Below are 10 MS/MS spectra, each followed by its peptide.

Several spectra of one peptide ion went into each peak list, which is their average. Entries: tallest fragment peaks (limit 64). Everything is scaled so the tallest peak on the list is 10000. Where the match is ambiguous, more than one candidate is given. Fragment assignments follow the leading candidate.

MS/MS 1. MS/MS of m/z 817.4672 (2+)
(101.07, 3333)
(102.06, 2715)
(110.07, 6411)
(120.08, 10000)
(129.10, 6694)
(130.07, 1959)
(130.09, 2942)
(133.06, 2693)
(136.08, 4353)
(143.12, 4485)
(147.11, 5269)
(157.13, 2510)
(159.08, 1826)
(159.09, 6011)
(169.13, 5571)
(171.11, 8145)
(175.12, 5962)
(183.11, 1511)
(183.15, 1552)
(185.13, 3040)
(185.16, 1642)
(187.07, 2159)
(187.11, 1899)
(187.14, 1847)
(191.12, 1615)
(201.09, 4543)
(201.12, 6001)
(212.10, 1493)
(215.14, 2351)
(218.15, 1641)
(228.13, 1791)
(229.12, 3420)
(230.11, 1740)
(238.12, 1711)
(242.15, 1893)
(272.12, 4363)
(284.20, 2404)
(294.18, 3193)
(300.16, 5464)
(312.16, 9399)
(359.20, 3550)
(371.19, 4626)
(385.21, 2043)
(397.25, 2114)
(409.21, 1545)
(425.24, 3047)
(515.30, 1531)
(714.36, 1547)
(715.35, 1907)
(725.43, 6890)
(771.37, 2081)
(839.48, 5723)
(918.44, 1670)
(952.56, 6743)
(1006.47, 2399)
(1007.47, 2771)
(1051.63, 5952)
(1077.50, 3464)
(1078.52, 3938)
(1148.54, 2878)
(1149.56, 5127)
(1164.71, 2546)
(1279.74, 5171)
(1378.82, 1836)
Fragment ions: 159.08 b2, 175.12 y1, 228.13 a3, 238.12 b3-H2O, 312.16 int. PVD, 359.20 y3, 425.24 int. PVDI, 515.30 y5, 725.43 y7, 839.48 y8, 952.56 y9, 1051.63 y10, 1164.71 y11, 1279.74 y12, 1378.82 y13
Plausible peptides:
1. GTPVDIVLNPLGVPSR (confidence 0.99)
PTMs: none
Bonds covered: 11 of 15
Source protein: DNA-directed RNA polymerase subunit beta (rpoB, P0A8V2)
Protein positions: 1091-1106
Taxon: Escherichia coli

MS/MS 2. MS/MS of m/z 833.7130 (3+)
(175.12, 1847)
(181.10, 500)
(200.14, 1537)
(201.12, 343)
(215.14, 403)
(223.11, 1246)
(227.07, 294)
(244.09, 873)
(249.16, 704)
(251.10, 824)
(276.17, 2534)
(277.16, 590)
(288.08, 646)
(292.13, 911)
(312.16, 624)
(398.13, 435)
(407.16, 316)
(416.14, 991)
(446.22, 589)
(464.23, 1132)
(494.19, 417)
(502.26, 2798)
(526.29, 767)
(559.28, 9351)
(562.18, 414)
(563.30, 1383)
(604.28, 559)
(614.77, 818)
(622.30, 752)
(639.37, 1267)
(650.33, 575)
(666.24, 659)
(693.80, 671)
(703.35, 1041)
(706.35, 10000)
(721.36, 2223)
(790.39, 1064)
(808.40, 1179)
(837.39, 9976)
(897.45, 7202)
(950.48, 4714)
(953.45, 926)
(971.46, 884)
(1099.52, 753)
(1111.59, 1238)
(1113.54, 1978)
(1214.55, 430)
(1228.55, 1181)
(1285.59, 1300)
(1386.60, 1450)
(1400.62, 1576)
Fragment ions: 175.12 y1, 223.11 int. SY-CO, 244.09 int. QD, 249.16 int. YL-CO, 251.10 int. SY, 276.17 y2, 277.16 int. YL, 288.08 int. DGD, 292.13 int. YQ, 407.16 int. YQD, 416.14 int. QDGD, 446.22 b5-H2O, 464.23 b5, 494.19 int. SYQD, 502.26 y4, 559.28 y5, 563.30 int. PAHSAV, 604.28 b7-H2O, 622.30 b7, 693.80 b14^2, 703.35 b8-H2O, 706.35 y6, 721.36 b8, 790.39 b9-H2O, 808.40 b9, 837.39 y7, 950.48 y8, 953.45 b10-H2O, 971.46 b10, 1099.52 b11, 1113.54 y9, 1214.55 b12, 1285.59 y11, 1386.60 b14, 1400.62 y12
Plausible peptides:
1. GTPAHSAVSYQDGDYLMFGPETR (confidence 0.99)
PTMs: none
Bonds covered: 15 of 22
Source protein: tRNA (cytidine(34)-2'-O)-methyltransferase (trmL, P0AGJ7)
Protein positions: 82-104
Taxon: Escherichia coli

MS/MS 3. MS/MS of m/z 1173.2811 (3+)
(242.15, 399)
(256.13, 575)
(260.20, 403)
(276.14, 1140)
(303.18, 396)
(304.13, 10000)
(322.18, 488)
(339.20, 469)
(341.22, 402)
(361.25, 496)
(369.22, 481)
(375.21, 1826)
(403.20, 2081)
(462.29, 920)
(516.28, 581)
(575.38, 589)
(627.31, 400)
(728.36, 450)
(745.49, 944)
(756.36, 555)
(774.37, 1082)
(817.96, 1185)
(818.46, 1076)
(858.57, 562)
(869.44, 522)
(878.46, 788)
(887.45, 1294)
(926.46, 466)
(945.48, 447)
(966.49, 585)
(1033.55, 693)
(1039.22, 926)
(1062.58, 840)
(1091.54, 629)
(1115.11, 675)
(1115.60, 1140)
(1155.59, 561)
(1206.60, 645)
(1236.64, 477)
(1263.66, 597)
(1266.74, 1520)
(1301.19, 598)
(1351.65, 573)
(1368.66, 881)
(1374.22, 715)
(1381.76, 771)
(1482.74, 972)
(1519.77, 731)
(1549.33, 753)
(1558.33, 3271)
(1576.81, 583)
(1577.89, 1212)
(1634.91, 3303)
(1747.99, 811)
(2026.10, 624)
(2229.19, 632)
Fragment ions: 256.13 int. PGT, 260.20 y2, 276.14 a3, 304.13 b3, 339.20 b4-CH4SO, 361.25 y3, 369.22 int. PGTL, 375.21 a4, 403.20 b4, 462.29 y4, 516.28 int. PGTLF, 575.38 y5, 745.49 y7, 817.96 y16^2, 818.46 y16^2+i, 858.57 y8, 1115.11 y21^2, 1115.60 y21^2+i, 1266.74 y12, 1374.22 y25^2, 1381.76 y13, 1519.77 b29-H2O^2, 1549.33 y29-H2O^2, 1558.33 y29^2, 1577.89 y15, 1634.91 y16, 1747.99 y17, 2229.19 y21
Plausible peptides:
1. GM(+15.99)VVPGTLFEELGFNYIGPVDGHDVLGLITTLK (confidence 0.90)
PTMs: oxidation on M2
Bonds covered: 15 of 32
Source protein: 1-deoxy-D-xylulose-5-phosphate synthase (dxs, P77488)
Protein positions: 235-267
Taxon: Escherichia coli

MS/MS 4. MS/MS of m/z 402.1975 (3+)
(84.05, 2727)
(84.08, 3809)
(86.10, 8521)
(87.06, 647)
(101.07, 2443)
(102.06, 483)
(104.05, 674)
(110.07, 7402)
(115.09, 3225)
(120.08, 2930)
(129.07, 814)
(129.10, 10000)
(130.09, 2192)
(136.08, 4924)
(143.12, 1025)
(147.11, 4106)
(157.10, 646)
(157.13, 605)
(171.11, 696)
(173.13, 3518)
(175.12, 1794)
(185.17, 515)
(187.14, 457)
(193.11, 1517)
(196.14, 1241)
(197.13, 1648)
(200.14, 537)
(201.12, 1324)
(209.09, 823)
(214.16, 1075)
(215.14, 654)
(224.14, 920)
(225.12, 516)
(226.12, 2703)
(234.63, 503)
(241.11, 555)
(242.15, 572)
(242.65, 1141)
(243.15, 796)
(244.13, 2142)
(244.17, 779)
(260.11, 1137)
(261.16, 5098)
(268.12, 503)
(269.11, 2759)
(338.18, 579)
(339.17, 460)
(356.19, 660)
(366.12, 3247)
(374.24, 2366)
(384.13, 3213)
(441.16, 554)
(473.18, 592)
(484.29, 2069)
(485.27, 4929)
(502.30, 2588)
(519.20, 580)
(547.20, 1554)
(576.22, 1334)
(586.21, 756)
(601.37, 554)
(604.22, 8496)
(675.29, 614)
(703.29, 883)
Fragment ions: 84.05 imm(Q-NH3), 84.08 imm(K-NH3), 86.10 imm(L/I), 87.06 imm(N), 101.07 imm(Q), 104.05 imm(M), 110.07 imm(H), 129.10 y1-H2O, 130.09 y1-NH3, 136.08 imm(Y), 147.11 y1, 157.10 int. GV, 214.16 int. QI-CO, 241.11 a2, 242.15 int. QI, 243.15 y2-H2O, 244.13 y2-NH3, 261.16 y2, 269.11 b2, 356.19 int. QIN, 366.12 b3-H2O, 374.24 y3, 384.13 b3, 484.29 y4-H2O, 485.27 y4-NH3, 502.30 y4, 519.20 a4, 547.20 b4, 576.22 a5, 586.21 b5-H2O, 601.37 y5, 604.22 b5, 675.29 a6, 703.29 b6
Plausible peptides:
1. HMDYGVQINK (confidence 0.99)
PTMs: none
Bonds covered: 8 of 9
Source protein: Ribonucleoside-diphosphate reductase 1 subunit alpha (nrdA, P00452)
Protein positions: 332-341
Taxon: Escherichia coli

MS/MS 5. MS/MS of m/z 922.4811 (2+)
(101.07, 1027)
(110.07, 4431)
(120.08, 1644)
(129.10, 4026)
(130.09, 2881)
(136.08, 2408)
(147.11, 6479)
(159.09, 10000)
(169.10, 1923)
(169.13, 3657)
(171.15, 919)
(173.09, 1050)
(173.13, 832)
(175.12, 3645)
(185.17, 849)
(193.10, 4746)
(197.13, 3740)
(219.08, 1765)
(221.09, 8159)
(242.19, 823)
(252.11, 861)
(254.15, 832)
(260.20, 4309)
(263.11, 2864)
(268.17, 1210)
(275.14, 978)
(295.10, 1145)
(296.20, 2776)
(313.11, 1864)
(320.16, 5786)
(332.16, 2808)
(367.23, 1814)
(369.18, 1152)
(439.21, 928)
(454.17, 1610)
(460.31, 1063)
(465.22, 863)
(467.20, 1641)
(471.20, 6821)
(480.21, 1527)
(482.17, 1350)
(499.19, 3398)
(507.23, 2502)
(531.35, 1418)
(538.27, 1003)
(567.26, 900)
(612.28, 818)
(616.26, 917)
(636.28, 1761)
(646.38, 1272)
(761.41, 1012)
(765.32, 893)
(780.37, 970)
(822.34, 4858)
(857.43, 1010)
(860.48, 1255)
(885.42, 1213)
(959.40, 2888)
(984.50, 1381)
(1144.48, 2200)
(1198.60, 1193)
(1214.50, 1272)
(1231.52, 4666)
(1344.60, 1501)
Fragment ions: 110.07 imm(H), 129.10 y1-H2O, 130.09 y1-NH3, 136.08 imm(Y), 147.11 y1, 193.10 a2, 221.09 b2, 242.19 y2-H2O, 260.20 y2, 320.16 b3, 460.31 y4, 465.22 int. NNHV, 467.20 int. TNNH, 531.35 y5, 646.38 y6, 761.41 y7, 857.43 a8, 860.48 y8, 885.42 b8, 984.50 b9, 1198.60 b11
Plausible peptides:
1. GYVVTNNHVVDN(+0.98)ATVIK (confidence 0.99)
PTMs: deamidation on N12
Bonds covered: 10 of 16
Source protein: Periplasmic serine endoprotease DegP (degP, P0C0V0)
Protein positions: 124-140
Taxon: Escherichia coli

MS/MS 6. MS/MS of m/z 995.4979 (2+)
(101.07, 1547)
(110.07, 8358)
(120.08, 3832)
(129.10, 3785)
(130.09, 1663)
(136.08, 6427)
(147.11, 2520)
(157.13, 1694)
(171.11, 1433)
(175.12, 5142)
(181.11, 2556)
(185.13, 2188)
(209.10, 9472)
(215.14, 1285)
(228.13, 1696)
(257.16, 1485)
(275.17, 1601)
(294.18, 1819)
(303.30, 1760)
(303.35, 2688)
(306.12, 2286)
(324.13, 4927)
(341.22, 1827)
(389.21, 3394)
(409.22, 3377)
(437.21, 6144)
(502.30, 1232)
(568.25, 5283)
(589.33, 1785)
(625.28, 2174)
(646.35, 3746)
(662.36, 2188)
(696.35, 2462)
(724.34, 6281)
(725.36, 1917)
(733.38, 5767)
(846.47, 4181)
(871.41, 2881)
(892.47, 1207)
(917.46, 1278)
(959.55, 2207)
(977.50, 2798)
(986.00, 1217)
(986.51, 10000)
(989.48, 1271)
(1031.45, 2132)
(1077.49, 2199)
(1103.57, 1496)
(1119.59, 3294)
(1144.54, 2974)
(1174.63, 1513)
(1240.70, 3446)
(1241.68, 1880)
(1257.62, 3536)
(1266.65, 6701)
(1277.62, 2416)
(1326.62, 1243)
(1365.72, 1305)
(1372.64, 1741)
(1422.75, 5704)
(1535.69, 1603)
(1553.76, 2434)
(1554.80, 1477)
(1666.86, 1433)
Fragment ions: 101.07 imm(Q), 110.07 imm(H), 120.08 imm(F), 129.10 y1-H2O, 130.09 y1-NH3, 147.11 y1, 181.11 a2, 209.10 b2, 228.13 int. LN, 257.16 y2-H2O, 275.17 y2, 306.12 b3-H2O, 324.13 b3, 389.21 y3, 409.22 a4, 437.21 b4, 502.30 y4, 568.25 b5, 589.33 y5, 625.28 b6, 646.35 y6, 696.35 a7, 724.34 b7, 733.38 y7, 846.47 y8, 871.41 b8, 959.55 y9, 986.51 prec-H2O^2, 1031.45 b9, 1119.59 y10, 1144.54 b10, 1257.62 b11, 1266.65 y11, 1326.62 b12-H2O, 1365.72 y12, 1422.75 y13, 1553.76 y14, 1666.86 y15
Plausible peptides:
1. HADLMGVFC(+57.02)ILSGSLNQK (confidence 0.99)
PTMs: carbamidomethylation on C9
Bonds covered: 16 of 17
Source protein: Phosphoserine phosphatase (serB, P0AGB0)
Protein positions: 305-322
Taxon: Escherichia coli

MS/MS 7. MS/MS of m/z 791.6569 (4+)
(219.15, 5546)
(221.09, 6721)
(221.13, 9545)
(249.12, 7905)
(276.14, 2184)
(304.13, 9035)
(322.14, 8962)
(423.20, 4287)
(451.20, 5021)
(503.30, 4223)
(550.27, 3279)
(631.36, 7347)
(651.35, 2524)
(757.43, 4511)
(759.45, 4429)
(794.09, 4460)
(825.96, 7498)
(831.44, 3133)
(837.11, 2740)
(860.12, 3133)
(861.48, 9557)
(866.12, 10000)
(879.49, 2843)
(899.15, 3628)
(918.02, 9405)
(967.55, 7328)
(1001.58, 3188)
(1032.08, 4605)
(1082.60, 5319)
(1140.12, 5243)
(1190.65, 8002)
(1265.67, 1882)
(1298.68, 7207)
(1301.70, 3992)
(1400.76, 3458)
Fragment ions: 221.09 b2, 221.13 int. TF-CO, 249.12 int. TF, 304.13 b3-H2O, 322.14 b3, 451.20 b4-H2O, 503.30 y5, 550.27 b5-H2O, 631.36 y6, 651.35 y11^2, 757.43 y13^2, 759.45 y7, 794.09 y21^3, 825.96 y14^2, 837.11 y22^3, 861.48 y15^2, 866.12 y23^3, 899.15 y24^3, 918.02 y16^2, 967.55 y17^2, 1001.58 y9, 1032.08 y18^2, 1082.60 y19^2, 1140.12 y20^2, 1190.65 y21^2, 1298.68 y23^2, 1301.70 y11, 1400.76 y12
Plausible peptides:
1. GYTFVSETDTEVIAHLVNWELKQGGTLR (confidence 0.99)
PTMs: none
Bonds covered: 20 of 27
Source protein: Glutamine--fructose-6-phosphate aminotransferase [isomerizing] (glmS, P17169)
Protein positions: 116-143
Taxon: Escherichia coli

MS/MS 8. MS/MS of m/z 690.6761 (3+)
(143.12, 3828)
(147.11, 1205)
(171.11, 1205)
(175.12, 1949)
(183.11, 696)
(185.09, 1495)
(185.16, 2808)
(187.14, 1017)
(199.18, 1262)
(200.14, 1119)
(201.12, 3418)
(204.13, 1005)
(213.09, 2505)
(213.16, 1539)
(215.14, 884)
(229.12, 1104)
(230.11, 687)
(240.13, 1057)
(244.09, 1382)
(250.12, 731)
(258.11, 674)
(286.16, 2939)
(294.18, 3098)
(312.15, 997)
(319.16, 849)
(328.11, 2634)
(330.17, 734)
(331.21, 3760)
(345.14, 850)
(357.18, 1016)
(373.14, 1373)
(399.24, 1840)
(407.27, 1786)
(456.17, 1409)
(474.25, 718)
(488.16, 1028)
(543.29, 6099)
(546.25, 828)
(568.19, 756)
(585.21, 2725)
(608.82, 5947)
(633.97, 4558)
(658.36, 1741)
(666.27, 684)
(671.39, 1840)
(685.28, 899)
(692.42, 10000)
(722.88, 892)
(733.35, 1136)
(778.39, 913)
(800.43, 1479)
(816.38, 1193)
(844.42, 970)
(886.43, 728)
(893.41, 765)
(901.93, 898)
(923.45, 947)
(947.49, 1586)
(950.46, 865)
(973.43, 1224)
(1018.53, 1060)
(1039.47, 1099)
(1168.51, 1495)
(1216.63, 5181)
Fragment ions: 143.12 a2, 171.11 b2, 175.12 y1, 312.15 int. PDV, 328.11 int. PDD, 331.21 y3, 357.18 int. QEV, 373.14 int. DQE, 456.17 int. PDDQ, 474.25 y8^2, 488.16 int. DDQE, 543.29 y5, 546.25 int. PTAFE, 585.21 int. PDDQE, 608.82 y11^2, 633.97 y17^3, 658.36 y12^2, 671.39 y6, 722.88 y13^2, 778.39 y14-NH3^2, 800.43 y7, 844.42 y15^2, 901.93 y16^2, 947.49 y8, 950.46 y17^2, 1018.53 y9, 1216.63 y11
Plausible peptides:
1. GIPDDQEVPTAFEKPDVGR (confidence 0.99)
PTMs: none
Bonds covered: 13 of 18
Source protein: Sodium/glutamate symporter (gltS, P0AER8)
Protein positions: 192-210
Taxon: Escherichia coli

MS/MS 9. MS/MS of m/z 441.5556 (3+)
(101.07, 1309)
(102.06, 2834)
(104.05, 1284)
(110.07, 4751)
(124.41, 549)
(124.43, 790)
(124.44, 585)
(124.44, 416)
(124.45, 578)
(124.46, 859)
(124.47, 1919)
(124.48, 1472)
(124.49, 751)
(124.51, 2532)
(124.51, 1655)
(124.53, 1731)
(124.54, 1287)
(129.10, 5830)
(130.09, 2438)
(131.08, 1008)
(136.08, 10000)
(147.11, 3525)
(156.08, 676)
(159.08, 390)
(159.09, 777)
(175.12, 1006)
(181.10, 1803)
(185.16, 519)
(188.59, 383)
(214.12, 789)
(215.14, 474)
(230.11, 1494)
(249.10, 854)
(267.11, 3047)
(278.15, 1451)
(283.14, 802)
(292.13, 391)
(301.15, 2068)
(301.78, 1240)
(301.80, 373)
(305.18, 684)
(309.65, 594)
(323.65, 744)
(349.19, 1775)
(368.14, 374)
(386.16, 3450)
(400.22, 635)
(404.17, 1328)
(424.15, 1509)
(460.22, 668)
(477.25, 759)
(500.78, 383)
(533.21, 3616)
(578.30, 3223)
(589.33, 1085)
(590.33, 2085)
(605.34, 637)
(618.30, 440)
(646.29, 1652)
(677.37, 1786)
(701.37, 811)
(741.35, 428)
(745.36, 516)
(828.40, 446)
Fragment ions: 101.07 imm(Q), 102.06 imm(E), 104.05 imm(M), 110.07 imm(H), 129.10 y1-H2O, 130.09 y1-NH3, 147.11 y1, 249.10 b2-H2O, 267.11 b2, 278.15 y2, 283.14 int. TQA-H2O, 301.15 int. TQA, 323.65 b5^2, 349.19 y3, 386.16 b3-H2O, 400.22 int. VTQA, 404.17 b3, 460.22 y4-NH3, 477.25 y4, 533.21 b4, 578.30 y5, 618.30 a5, 646.29 b5, 677.37 y6, 745.36 b6, 828.40 b7-H2O
Plausible peptides:
1. HEHELVTQAMK (confidence 0.99)
PTMs: none
Bonds covered: 9 of 10
Source protein: Isochorismate synthase EntC (entC, P0AEJ2)
Protein positions: 240-250
Taxon: Escherichia coli

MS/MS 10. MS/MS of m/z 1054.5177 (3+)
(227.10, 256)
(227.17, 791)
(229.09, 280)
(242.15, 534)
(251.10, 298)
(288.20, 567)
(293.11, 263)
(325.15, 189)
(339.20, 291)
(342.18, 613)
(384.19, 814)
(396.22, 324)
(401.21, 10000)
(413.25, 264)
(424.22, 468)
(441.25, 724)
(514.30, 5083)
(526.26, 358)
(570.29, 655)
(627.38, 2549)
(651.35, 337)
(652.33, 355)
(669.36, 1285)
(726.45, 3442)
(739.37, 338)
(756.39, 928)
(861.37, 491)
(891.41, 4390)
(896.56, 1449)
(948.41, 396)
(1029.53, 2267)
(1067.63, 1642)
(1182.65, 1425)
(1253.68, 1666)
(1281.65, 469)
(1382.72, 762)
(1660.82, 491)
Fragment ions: 227.10 int. PE, 227.17 int. LL, 229.09 int. GNG, 293.11 int. YE, 325.15 b4-NH3, 342.18 b4, 384.19 y3-NH3, 401.21 y3, 413.25 a5, 424.22 b5-NH3, 441.25 b5, 514.30 y4, 526.26 int. PNSVQ, 570.29 b6, 627.38 y5, 651.35 b7-H2O, 652.33 b7-NH3, 669.36 b7, 726.45 y6, 739.37 b8-NH3, 756.39 b8, 896.56 y8, 1067.63 y10, 1182.65 y11, 1253.68 y12, 1281.65 b13, 1382.72 y13, 1660.82 y15
Plausible peptides:
1. GVGQVEVSPNSVQGYDYEADGNGIVLLPER (confidence 0.99)
PTMs: none
Bonds covered: 16 of 29
Source protein: Autoinducer 2-binding protein LsrB (lsrB, P76142)
Protein positions: 298-327
Taxon: Escherichia coli

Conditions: Biological source: Escherichia coli. Which fragmentation method? HCD.